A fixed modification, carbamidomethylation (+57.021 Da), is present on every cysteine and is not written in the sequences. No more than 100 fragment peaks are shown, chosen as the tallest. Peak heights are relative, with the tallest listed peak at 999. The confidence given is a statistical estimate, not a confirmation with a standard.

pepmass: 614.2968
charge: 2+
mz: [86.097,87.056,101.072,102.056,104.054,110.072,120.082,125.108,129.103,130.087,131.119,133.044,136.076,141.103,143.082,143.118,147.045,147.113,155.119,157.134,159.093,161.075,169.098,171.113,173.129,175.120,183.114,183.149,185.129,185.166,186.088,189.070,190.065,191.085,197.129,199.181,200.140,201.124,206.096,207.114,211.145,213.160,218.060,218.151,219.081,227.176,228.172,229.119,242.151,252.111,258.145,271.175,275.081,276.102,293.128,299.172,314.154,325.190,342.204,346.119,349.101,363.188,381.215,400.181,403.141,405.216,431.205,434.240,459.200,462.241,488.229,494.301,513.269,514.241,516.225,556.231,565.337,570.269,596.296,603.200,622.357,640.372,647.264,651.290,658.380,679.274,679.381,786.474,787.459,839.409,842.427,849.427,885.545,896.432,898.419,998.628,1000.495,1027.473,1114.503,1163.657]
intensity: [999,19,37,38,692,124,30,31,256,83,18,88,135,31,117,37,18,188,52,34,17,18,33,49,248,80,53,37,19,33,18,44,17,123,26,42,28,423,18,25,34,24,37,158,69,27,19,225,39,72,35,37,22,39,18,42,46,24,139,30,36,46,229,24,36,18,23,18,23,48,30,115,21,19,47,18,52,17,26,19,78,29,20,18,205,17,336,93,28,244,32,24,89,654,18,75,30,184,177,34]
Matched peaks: 86.097 is L/I immonium | 104.054 is M immonium | 129.103 is y(1)-H2O | 130.087 is y(1)-NH3 | 133.044 is C(cam) immonium | 136.076 is Y immonium | 147.113 is y(1) | 157.134 is internal-AL-CO | 161.075 is internal-MG-CO | 173.129 is a(2) | 183.114 is b(2)-H2O | 185.129 is internal-AL | 186.088 is internal-GGA | 189.070 is internal-MG | 190.065 is internal-GC-CO | 191.085 is internal-SM-CO | 200.140 is y(2)-H2O | 201.124 is b(2) | 218.060 is internal-GC | 218.151 is y(2) | 219.081 is internal-SM | 242.151 is internal-GAL | 275.081 is internal-GCG | 276.102 is internal-SMG | 299.172 is internal-GGAL | 314.154 is b(3)-H2O | 346.119 is internal-CGGA | 349.101 is internal-MGC | 381.215 is y(3) | 405.216 is internal-GALY | 494.301 is y(4) | 514.241 is y(10)^2 | 565.337 is y(5) | 622.357 is y(6) | 679.381 is y(7) | 839.409 is y(8) | 896.432 is y(9) | 1027.473 is y(10) | 1114.503 is y(11)
Candidate: LSMGCGGALYAK
Est. probability: 0.99
Chemical formula: C52H86N14O16S2 | Error: +0.2 ppm | Backbone bonds with an ion: 11 of 11 | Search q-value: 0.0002 | Neutral mass: 1226.579 Da | Residues the ladder does not order: none

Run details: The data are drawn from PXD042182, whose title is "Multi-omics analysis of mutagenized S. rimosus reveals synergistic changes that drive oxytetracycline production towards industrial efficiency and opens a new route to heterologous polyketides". Material from Streptomyces rimosus subsp. rimosus was analysed. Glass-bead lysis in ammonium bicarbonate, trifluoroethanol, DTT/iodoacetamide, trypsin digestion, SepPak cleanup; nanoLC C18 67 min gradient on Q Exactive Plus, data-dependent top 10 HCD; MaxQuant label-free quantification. The protease here was trypsin. These are deconvoluted peaks, so an ion of higher charge, the precursor included, can appear at its 1+ m/z.